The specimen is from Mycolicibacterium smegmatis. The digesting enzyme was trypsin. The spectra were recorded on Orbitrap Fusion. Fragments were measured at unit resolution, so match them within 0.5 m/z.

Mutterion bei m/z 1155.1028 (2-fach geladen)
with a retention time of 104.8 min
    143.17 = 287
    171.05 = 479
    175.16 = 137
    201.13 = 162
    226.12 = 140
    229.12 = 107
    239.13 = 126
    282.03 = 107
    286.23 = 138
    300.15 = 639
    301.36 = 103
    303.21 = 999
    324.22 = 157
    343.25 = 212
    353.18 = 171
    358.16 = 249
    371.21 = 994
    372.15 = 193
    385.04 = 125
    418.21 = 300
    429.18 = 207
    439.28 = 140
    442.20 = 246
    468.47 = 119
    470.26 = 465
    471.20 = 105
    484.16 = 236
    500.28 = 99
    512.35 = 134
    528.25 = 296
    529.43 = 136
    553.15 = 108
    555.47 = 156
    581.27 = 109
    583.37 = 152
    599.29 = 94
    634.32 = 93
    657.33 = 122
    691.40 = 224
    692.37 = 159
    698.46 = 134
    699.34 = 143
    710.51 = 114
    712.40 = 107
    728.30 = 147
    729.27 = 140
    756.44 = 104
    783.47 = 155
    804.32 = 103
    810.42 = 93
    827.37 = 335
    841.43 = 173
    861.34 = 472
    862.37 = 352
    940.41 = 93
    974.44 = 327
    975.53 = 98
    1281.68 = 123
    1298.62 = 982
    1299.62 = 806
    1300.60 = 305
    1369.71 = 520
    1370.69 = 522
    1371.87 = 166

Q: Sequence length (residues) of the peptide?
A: Peptide length = 22 residues.

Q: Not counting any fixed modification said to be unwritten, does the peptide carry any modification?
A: No, none to report.

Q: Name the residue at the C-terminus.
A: Arginine, written R.

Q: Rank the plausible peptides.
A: AVEAVLDEIAPQVIGLSADDQR
ID confidence: 99%

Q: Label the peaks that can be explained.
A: 175.16 = y1 | 303.21 = y2 | 418.21 = y3 | 691.40 = y6 | 804.32 = y7 | 861.34 = y8 | 974.44 = y9 | 1298.62 = y12 | 1369.71 = y13 | 171.05 = b2 | 300.15 = b3 | 371.21 = b4 | 470.26 = b5 | 583.37 = b6 | 698.46 = b7 | 827.37 = b8 | 940.41 = b9 | 286.23 = y2-NH3 | 1281.68 = y12-NH3 | 353.18 = b4-H2O | 143.17 = a2 | 343.25 = a4 | 442.20 = a5 | 372.15 = b4 isotope | 471.20 = b5 isotope | 975.53 = y9 isotope | 1299.62 = y12 isotope | 1370.69 = y13 isotope

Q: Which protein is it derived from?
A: Enolase (eno, A0R3B8), residues 66 to 87.